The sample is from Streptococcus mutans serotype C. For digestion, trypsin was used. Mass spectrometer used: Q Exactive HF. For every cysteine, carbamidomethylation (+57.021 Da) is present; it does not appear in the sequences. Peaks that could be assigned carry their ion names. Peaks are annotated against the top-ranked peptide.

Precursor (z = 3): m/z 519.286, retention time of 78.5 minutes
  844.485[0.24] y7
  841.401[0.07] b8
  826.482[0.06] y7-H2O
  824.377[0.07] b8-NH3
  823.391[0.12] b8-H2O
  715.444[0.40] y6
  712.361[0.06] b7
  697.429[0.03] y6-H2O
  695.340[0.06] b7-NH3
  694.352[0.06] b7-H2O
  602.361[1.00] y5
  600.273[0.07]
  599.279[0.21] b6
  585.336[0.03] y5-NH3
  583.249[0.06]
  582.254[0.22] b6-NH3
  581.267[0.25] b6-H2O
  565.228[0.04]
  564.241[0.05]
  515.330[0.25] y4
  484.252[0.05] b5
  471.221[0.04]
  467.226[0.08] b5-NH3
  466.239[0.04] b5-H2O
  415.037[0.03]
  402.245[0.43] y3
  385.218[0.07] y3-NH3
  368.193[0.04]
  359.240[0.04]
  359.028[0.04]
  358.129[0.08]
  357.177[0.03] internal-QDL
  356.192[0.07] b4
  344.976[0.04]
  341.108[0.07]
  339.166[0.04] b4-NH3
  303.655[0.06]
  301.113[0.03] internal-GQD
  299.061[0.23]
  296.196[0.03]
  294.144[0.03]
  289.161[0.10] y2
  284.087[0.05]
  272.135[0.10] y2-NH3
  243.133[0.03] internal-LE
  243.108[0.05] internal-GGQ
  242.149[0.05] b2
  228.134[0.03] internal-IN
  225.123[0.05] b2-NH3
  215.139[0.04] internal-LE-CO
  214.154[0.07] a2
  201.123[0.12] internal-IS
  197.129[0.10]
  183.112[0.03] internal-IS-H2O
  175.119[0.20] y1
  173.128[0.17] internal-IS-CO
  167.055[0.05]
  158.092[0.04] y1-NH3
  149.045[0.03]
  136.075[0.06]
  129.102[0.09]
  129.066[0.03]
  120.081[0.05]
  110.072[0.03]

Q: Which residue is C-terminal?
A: Arginine, R.

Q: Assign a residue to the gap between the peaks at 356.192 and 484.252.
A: The residue mass of glutamine (Q) is 128.059, which matches the gap of 128.060.

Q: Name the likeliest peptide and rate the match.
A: QLGGQDLEISIINR, 99%

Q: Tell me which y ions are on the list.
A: y1, y2, y3, y4, y5, y6 and y7.